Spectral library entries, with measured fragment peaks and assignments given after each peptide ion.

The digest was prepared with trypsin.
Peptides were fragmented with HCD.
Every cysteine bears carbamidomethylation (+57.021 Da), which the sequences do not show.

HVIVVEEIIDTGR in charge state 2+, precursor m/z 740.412
Masse 1381.715, Int. 2
Masse 1343.760, Int. 14 "y12+ M+1"
Masse 1342.760, Int. 14 "y12+"
Masse 1254.586, Int. 2
Masse 1250.681, Int. 1
Masse 1243.689, Int. 100 "y11+"
Masse 1225.679, Int. 2 "y11-H2O+"
Masse 1149.647, Int. 2
Masse 1130.603, Int. 41 "y10+"
Masse 1123.531, Int. 2
Masse 1037.558, Int. 2
Masse 1036.541, Int. 6
Masse 1033.556, Int. 2
Masse 1031.537, Int. 32 "y9+"
Masse 965.522, Int. 9
Masse 932.467, Int. 20 "y8+"
Masse 919.523, Int. 1 "b8+"
Masse 916.459, Int. 1
Masse 914.452, Int. 4 "y8-H2O+"
Masse 806.439, Int. 4 "b7+"
Masse 803.430, Int. 12 "y7+"
Masse 802.435, Int. 1
Masse 784.395, Int. 2
Masse 732.324, Int. 7
Masse 731.408, Int. 2 "precursor-H2O++"
Masse 683.398, Int. 1
Masse 677.401, Int. 1 "b6+"
Masse 674.381, Int. 8 "y6+"
Masse 625.349, Int. 2
Masse 570.313, Int. 2
Masse 561.299, Int. 5 "y5+"
Masse 548.359, Int. 2 "b5+"
Masse 471.242, Int. 3 "int VEEI"
Masse 470.757, Int. 2
Masse 449.285, Int. 15 "b4+"
Masse 448.217, Int. 5 "y4+"
Masse 421.295, Int. 1 "a4+"
Masse 415.036, Int. 2
Masse 359.028, Int. 6
Masse 355.070, Int. 1
Masse 350.219, Int. 23 "b3+"
Masse 344.977, Int. 2
Masse 333.185, Int. 30 "y3+"
Masse 332.208, Int. 29 "b3-H2O+"
Masse 312.227, Int. 2 "int VIV"
Masse 299.061, Int. 13
Masse 292.141, Int. 1
Masse 258.107, Int. 1
Masse 237.134, Int. 66 "b2+"
Masse 229.118, Int. 2 "int VE"
Masse 225.043, Int. 2
Masse 215.113, Int. 1 "y2-NH3+"
Masse 213.160, Int. 2 "int VI"
Masse 209.139, Int. 76 "a2+"
Masse 201.123, Int. 2 "int VE-CO"
Masse 199.181, Int. 2
Masse 192.113, Int. 2
Masse 185.128, Int. 6
Masse 175.119, Int. 6 "y1+"
Masse 173.128, Int. 2
Masse 167.055, Int. 1
Masse 164.119, Int. 10
Masse 158.092, Int. 1 "y1-NH3+"
Masse 157.134, Int. 1
Confidence: 99%

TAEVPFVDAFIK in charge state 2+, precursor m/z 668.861
Masse 1165.628, Int. 6 "y10+ M+1"
Masse 1164.626, Int. 5 "y10+"
Masse 1147.639, Int. 1
Masse 1045.513, Int. 1
Masse 1035.585, Int. 7 "y9+"
Masse 937.360, Int. 1
Masse 936.518, Int. 100 "y8+"
Masse 874.478, Int. 1
Masse 839.465, Int. 9 "y7+"
Masse 790.408, Int. 6
Masse 762.418, Int. 3
Masse 754.387, Int. 1
Masse 692.397, Int. 10 "y6+"
Masse 691.344, Int. 1
Masse 677.329, Int. 25 "int PFVDAF"
Masse 659.319, Int. 1
Masse 649.336, Int. 11
Masse 632.304, Int. 1
Masse 593.328, Int. 11 "y5+"
Masse 580.276, Int. 1
Masse 579.260, Int. 1
Masse 578.266, Int. 3
Masse 530.260, Int. 17 "int PFVDA"
Masse 512.252, Int. 1
Masse 502.265, Int. 6
Masse 492.297, Int. 1
Masse 478.303, Int. 15 "y4+"
Masse 468.763, Int. 15 "y8++"
Masse 459.222, Int. 17 "int PFVD"
Masse 447.226, Int. 3 "int DAFI"
Masse 441.212, Int. 1
Masse 433.209, Int. 4 "int FVDA"
Masse 431.193, Int. 4
Masse 430.094, Int. 1
Masse 407.265, Int. 10 "y3+"
Masse 401.201, Int. 7 "b4+"
Masse 383.192, Int. 1 "b4-H2O+"
Masse 373.207, Int. 11 "a4+"
Masse 361.027, Int. 1
Masse 359.027, Int. 5
Masse 356.073, Int. 1
Masse 344.196, Int. 11 "int VPF"
Masse 334.139, Int. 6 "int DAF"
Masse 316.202, Int. 3
Masse 302.134, Int. 93 "b3+"
Masse 302.106, Int. 1
Masse 300.153, Int. 2 "int AEV"
Masse 286.139, Int. 1 "int VDA"
Masse 284.125, Int. 7 "b3-H2O+"
Masse 274.140, Int. 5 "a3+"
Masse 260.197, Int. 4 "y2+"
Masse 245.128, Int. 13 "int PF"
Masse 229.118, Int. 6 "int EV"
Masse 219.112, Int. 1 "int AF"
Masse 217.133, Int. 10 "int PF-CO"
Masse 201.123, Int. 13 "int EV-CO"
Masse 201.087, Int. 7 "int AE"
Masse 200.102, Int. 1
Masse 183.113, Int. 7
Masse 175.118, Int. 1
Masse 173.092, Int. 81 "b2+"
Masse 155.081, Int. 3 "b2-H2O+"
Masse 147.112, Int. 5 "y1+"
Masse 145.097, Int. 41 "a2+"
Confidence: 99%

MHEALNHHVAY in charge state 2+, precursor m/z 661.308
Masse 1053.503, Int. 17 "y9+"
Masse 1036.475, Int. 6 "y9-NH3+"
Masse 1035.492, Int. 3 "y9-H2O+"
Masse 970.431, Int. 4 "b8+"
Masse 924.471, Int. 9 "y8+"
Masse 872.432, Int. 7
Masse 835.386, Int. 3
Masse 833.370, Int. 30 "b7+"
Masse 816.348, Int. 3 "b7-NH3+"
Masse 805.378, Int. 8 "a7+"
Masse 802.408, Int. 6
Masse 801.395, Int. 15
Masse 798.337, Int. 3
Masse 702.334, Int. 29
Masse 696.315, Int. 9 "b6+"
Masse 685.305, Int. 3
Masse 684.321, Int. 4
Masse 674.340, Int. 11
Masse 672.356, Int. 10
Masse 656.334, Int. 3
Masse 644.362, Int. 3
Masse 626.311, Int. 7 "y5+"
Masse 598.368, Int. 12
Masse 596.294, Int. 8 "y10++ M+1"
Masse 595.791, Int. 7 "y10++"
Masse 582.276, Int. 8 "b5+"
Masse 573.296, Int. 3
Masse 570.772, Int. 4 "b10++"
Masse 565.273, Int. 9
Masse 545.295, Int. 3
Masse 537.280, Int. 3
Masse 535.251, Int. 11 "b9++"
Masse 521.256, Int. 9
Masse 516.316, Int. 11
Masse 505.250, Int. 7
Masse 489.245, Int. 15 "y4+"
Masse 485.719, Int. 40 "b8++"
Masse 477.207, Int. 3 "b8-NH3++"
Masse 471.722, Int. 31
Masse 469.735, Int. 7
Masse 469.188, Int. 8 "b4+"
Masse 468.202, Int. 4
Masse 455.736, Int. 4
Masse 420.198, Int. 15
Masse 406.203, Int. 9
Masse 401.202, Int. 3
Masse 398.149, Int. 28 "b3+"
Masse 333.191, Int. 3
Masse 308.172, Int. 3 "int HVA"
Masse 290.160, Int. 3
Masse 269.136, Int. 3
Masse 269.106, Int. 100 "b2+"
Masse 267.109, Int. 10 "int HE"
Masse 253.117, Int. 3 "y2+"
Masse 252.080, Int. 19
Masse 241.111, Int. 19 "a2+"
Masse 237.134, Int. 12 "int HV"
Masse 221.103, Int. 4
Masse 209.139, Int. 7 "int HV-CO"
Masse 196.090, Int. 8
Masse 182.081, Int. 3 "y1+"
Masse 171.113, Int. 3 "int VA"
Masse 166.061, Int. 16
Masse 148.087, Int. 3
Confidence: 99%